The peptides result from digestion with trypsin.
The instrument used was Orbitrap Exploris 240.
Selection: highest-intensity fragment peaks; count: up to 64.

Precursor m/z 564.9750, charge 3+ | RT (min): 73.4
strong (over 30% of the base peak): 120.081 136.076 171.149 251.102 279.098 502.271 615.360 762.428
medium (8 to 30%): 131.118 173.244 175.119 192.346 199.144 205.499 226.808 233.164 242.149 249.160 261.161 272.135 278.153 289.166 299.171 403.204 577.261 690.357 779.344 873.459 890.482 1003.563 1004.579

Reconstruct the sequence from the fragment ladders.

In neutral form, the 3+ precursor at m/z 564.9750 has a mass of 1691.903 Da.

y series, reading in from the C-terminus, initial value water plus a proton (19.018):
y1 175.119: +156.101 = R
y2 289.166: +114.047 = N
y3 403.204: +114.038 = N
y4 502.271: +99.067 = V
y5 615.360: +113.089 = L/I
y6 762.428: +147.068 = F
y7 890.482: +128.054 = Q
y8 1003.563: +113.081 = L/I
Delta mass, final y ion to intact peptide (MH+): 689.35 = an open gap

b ladder as read from the N-terminus, with a proton (1.007) as the base:
b2 279.098: +278.091 = a mass that would fit D + Y, or F + M, or M + M(+15.99)
b? 577.261: +298.163 = an open gap
b? 690.357: +113.096 = L/I

Sequence with mass gaps: <gap 278.091><gap 298.163>LLQFLVNNR. Each L may be isoleucine.

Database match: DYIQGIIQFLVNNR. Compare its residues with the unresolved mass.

DY weighs 278.090, for the gap of 278.091.
IQG weighs 298.164, for the gap of 298.163.
The whole peptide comes to 1691.900 Da, against 1691.903 measured.

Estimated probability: 0.99
Fragment matches: 175.119 = y1 | 289.166 = y2 | 403.204 = y3 | 502.271 = y4 | 615.360 = y5 | 762.428 = y6 | 890.482 = y7 | 1003.563 = y8 | 279.098 = b2 | 577.261 = b5 | 690.357 = b6 | 272.135 = y2-NH3 | 873.459 = y7-NH3 | 251.102 = a2 | 233.164 = internal FL-CO | 242.149 = internal IQ | 261.161 = internal FL | 299.171 = internal IQG | 120.081 = immonium F | 136.076 = immonium Y